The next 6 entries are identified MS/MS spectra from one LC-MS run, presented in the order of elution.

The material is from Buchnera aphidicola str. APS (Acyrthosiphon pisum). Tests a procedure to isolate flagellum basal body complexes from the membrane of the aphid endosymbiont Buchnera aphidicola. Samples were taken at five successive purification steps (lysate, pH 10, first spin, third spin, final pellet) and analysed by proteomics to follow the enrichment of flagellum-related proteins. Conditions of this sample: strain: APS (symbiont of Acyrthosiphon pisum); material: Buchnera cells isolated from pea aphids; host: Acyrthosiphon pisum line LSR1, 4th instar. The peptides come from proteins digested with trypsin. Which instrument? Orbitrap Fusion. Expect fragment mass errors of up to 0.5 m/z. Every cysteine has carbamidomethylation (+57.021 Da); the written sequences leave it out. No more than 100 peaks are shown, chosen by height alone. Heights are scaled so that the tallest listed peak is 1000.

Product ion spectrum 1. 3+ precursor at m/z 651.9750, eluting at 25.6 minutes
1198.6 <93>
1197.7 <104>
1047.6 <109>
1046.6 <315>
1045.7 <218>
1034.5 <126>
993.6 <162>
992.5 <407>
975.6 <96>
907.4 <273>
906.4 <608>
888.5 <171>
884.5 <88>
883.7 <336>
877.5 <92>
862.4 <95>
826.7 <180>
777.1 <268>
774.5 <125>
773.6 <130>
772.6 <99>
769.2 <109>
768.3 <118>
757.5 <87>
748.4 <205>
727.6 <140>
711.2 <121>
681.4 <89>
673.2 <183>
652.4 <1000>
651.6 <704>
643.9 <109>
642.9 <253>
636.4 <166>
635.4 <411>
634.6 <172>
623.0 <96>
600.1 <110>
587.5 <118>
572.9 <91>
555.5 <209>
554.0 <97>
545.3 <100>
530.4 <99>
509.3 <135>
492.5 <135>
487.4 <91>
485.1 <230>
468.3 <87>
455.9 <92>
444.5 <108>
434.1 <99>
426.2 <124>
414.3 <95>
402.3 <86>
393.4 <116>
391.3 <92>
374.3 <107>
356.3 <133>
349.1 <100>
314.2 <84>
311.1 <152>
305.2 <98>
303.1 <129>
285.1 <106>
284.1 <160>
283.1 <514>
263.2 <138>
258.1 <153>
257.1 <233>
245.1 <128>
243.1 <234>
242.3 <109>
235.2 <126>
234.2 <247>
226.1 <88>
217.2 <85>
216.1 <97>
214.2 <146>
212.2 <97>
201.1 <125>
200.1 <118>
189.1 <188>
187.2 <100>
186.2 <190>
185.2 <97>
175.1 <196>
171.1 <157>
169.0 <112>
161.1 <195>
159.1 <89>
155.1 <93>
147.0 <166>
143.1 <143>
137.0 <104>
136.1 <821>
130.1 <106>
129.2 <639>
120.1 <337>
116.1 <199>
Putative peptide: STNVNQIYKPNWCDSK, 99%
Measured neutral mass: 1952.903 Da
Identified fragments: y1-H2O 129.2 | Imm-Y 136.1 | y1 147.0 | Imm-W 159.1 | a2 161.1 | b2-H2O 171.1 | b2 189.1 | y2-H2O 216.1 | y2 234.2 | b3 303.1 | y3 349.1 | b4 402.3 | y4 509.3 | b7 757.5 | y12++ 777.1 | y13++ 826.7 | y14++ 883.7 | y7 906.4 | y7 isotope 907.4 | y8 1034.5 | y9 1197.7 | y9 isotope 1198.6

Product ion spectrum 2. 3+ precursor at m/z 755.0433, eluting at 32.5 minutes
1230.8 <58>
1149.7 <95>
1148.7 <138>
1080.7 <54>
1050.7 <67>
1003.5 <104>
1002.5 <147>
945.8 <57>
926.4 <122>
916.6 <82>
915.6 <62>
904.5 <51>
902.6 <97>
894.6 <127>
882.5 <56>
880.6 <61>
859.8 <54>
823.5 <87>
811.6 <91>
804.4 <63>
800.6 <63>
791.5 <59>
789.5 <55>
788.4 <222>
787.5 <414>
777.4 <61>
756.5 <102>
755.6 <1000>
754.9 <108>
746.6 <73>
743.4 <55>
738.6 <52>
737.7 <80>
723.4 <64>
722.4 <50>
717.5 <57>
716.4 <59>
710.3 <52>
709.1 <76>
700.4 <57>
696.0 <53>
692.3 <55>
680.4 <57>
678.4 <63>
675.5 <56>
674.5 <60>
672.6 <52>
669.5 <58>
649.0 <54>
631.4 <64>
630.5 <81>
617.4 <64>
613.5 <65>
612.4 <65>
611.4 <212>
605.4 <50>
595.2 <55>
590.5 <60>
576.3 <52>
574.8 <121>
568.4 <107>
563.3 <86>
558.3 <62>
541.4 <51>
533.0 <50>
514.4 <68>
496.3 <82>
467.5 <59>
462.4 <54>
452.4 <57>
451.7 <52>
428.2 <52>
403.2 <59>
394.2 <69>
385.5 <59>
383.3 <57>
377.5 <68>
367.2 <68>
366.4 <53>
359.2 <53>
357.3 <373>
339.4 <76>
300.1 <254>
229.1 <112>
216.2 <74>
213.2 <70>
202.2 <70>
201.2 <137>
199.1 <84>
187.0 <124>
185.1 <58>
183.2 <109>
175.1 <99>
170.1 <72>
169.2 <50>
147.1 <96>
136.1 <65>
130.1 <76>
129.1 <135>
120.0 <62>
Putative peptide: KTVSTISNAMDISQPNNWTR, 99%
Measured neutral mass: 2262.108 Da
Identified fragments: y1 175.1 | b2-NH3 213.2 | y3 462.4 | b11++ 574.8 | y4 576.3 | b6 630.5 | y6 787.5 | y6 isotope 788.4 | b9 902.6 | y7 915.6 | y8 1002.5 | y8 isotope 1003.5 | b11 1148.7 | b11 isotope 1149.7

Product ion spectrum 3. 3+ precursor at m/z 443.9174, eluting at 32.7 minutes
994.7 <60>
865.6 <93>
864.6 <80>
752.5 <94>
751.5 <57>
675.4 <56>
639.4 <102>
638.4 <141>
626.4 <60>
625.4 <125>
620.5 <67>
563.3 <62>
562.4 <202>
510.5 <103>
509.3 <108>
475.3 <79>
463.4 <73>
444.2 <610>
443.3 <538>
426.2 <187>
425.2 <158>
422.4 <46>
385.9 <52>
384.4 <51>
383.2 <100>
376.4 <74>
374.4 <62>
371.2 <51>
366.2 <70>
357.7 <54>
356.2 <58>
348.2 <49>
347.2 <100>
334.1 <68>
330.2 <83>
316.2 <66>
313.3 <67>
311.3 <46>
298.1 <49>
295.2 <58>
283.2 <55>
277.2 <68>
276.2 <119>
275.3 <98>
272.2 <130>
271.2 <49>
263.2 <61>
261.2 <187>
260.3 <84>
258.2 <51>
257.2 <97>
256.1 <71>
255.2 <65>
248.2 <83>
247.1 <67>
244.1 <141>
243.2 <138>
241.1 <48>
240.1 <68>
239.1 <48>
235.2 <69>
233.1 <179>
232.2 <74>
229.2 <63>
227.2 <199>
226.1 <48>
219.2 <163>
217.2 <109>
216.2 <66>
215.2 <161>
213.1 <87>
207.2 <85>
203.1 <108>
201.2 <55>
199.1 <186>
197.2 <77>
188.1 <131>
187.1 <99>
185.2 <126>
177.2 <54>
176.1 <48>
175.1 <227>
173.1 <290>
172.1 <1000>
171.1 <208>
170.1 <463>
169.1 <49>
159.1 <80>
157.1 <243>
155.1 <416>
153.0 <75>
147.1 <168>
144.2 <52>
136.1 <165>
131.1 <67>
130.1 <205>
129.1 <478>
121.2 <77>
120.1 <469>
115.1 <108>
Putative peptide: LEEGILLSQATR, 90%
Measured neutral mass: 1328.730 Da
Identified fragments: y1-H2O 157.1 | y1 175.1 | a2 or b4++ 215.2 | b2 243.2 | y2 276.2 | y3-NH3 330.2 | y3 347.2 | y4 475.3 | y5 562.4 | y5 isotope 563.3 | y6 675.4

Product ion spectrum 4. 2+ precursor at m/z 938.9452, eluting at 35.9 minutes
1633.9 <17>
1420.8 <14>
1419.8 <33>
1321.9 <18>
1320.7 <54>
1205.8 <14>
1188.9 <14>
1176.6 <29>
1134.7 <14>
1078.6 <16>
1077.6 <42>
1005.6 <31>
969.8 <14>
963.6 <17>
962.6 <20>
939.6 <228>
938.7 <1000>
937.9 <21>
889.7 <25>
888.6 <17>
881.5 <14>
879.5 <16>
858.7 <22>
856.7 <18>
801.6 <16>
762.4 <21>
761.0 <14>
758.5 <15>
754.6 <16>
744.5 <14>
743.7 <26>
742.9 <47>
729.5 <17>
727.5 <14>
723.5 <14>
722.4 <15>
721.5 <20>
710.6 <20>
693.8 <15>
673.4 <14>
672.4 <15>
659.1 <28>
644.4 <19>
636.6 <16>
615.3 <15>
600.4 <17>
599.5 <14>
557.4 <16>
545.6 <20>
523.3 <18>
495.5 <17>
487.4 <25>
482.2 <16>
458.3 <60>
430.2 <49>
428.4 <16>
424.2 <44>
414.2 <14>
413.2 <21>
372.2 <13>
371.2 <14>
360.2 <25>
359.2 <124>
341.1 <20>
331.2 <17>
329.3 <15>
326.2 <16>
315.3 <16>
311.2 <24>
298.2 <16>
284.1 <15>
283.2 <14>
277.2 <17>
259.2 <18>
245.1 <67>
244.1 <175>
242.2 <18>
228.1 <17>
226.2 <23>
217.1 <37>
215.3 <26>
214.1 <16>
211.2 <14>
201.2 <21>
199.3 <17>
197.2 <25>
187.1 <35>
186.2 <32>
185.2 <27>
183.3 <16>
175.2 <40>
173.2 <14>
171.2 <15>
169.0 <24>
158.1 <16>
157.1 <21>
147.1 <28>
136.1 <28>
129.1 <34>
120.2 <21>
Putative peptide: DENVVDAEFEEIKDPK, 99%
Measured neutral mass: 1875.876 Da
Identified fragments: Imm-F 120.2 | y1-H2O 129.1 | y1 147.1 | a2 217.1 | y2-H2O 226.2 | y2 244.1 | a3 331.2 | b3-H2O 341.1 | b3 or y3 359.2 | a4 430.2 | b4 458.3 | y4 487.4 | b5 557.4 | y5 600.4 | a6 644.4 | b6 672.4 | y12++ 710.6 | y6 729.5 | y15++ 881.5 | y8 1005.6 | y9 1134.7 | y10 1205.8 | y11 1320.7 | y11 isotope 1321.9 | y12 1419.8 | y12 isotope 1420.8 | b14 1633.9

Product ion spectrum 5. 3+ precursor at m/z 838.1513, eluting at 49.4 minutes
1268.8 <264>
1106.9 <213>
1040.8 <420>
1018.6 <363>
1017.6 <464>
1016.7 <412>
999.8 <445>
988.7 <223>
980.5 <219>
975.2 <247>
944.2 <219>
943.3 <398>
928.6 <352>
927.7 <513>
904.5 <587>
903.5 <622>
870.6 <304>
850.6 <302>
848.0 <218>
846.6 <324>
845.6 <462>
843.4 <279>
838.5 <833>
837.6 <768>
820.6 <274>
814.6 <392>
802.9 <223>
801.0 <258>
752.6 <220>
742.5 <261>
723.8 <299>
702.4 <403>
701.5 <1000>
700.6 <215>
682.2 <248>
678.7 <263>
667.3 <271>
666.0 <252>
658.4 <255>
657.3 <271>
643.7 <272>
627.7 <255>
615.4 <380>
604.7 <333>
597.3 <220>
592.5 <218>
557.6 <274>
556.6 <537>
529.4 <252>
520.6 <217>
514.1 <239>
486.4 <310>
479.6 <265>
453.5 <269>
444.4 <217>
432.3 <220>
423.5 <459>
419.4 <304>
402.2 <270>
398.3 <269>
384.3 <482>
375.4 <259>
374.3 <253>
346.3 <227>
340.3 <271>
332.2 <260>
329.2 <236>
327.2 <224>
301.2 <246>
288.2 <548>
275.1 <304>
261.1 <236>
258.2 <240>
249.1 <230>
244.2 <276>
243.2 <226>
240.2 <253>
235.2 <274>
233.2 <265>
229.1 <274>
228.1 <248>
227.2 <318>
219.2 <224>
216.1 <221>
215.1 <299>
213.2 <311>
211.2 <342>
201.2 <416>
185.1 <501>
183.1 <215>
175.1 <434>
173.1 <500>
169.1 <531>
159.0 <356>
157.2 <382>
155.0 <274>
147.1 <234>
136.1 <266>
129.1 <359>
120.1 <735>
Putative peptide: TAQTIINQQFVEVIIIPEISKK, 99%
Measured neutral mass: 2511.432 Da
Identified fragments: Imm-F 120.1 | y1 147.1 | b2 173.1 | y2-NH3 or b5++ 258.2 | b3 301.2 | a4 374.3 | b4-H2O 384.3 | b4 402.2 | b12-H2O++ 678.7 | y6 701.5 | y6 isotope 702.4 | b7 742.5 | y7 814.6 | b8 870.6 | y8 927.7 | y8 isotope 928.6 | y16++ 943.3 | y17++ 999.8 | y9 1040.8 | y19++ 1106.9 | y11 1268.8

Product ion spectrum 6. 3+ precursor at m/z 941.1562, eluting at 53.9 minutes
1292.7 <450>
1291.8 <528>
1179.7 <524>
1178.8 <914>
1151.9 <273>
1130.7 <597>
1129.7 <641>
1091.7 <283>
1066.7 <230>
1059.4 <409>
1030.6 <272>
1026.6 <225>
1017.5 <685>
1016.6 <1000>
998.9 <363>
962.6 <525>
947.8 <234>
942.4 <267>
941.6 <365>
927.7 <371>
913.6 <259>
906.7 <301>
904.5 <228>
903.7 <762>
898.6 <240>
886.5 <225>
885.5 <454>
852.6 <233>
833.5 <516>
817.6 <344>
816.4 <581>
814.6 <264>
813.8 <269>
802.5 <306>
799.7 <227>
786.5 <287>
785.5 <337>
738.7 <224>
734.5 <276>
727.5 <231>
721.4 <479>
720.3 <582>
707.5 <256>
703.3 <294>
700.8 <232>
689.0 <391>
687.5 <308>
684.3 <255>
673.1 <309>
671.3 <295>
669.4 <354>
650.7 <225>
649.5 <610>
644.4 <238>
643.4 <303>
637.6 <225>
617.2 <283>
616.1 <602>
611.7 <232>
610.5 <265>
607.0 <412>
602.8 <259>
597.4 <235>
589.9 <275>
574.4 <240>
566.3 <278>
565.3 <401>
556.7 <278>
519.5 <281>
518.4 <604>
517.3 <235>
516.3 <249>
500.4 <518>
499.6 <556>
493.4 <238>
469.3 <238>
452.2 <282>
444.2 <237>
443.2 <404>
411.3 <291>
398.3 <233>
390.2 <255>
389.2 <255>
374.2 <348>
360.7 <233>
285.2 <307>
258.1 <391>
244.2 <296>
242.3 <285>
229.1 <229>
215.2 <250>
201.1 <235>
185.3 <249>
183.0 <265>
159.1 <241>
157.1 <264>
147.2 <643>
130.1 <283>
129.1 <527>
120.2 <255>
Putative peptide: KAM(+15.99)LQDISILTGGSVISEELAMELEK, 99%
Measured neutral mass: 2820.447 Da
Identified fragments: y1 147.2 | y6++ 360.7 | y3 389.2 | b8++ 452.2 | y4 518.4 | y4 isotope 519.5 | y10++ 589.9 | b11++ 616.1 | y5 649.5 | b13++ 673.1 | y6 720.3 | b16-H2O++ 813.8 | b7 816.4 | b7 isotope 817.6 | y7 833.5 | y17++ or b8 903.7 | y8 962.6 | b9 1016.6 | b9 isotope 1017.5 | y9 1091.7 | b10 1129.7 | y10 1178.8 | y10 isotope 1179.7 | y11 1291.8 | y11 isotope 1292.7